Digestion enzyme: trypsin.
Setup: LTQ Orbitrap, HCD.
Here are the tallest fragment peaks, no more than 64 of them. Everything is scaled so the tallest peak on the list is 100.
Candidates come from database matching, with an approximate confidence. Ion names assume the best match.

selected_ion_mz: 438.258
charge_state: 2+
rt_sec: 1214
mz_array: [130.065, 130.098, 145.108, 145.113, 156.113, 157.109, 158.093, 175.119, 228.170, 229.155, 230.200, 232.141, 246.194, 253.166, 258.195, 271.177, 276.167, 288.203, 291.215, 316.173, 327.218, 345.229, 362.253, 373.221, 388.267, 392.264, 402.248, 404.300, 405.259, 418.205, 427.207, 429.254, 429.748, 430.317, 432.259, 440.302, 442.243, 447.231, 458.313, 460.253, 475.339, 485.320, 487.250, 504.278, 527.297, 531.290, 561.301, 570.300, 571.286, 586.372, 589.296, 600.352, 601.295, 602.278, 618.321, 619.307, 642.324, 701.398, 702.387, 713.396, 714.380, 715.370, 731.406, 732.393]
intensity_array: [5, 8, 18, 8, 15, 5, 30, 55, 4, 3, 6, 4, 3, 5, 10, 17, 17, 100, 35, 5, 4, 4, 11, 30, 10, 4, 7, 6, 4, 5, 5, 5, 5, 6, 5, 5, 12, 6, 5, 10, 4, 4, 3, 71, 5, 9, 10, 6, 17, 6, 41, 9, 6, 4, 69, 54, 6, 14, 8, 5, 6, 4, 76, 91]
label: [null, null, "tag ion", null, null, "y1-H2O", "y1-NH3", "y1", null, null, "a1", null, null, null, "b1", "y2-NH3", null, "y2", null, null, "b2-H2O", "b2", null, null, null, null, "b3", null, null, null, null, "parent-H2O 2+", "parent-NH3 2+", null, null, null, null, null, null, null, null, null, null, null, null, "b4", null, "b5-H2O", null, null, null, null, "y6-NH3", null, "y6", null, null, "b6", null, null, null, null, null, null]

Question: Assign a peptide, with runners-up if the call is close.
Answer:
1. (+144.10)-LSGEGLR 0.90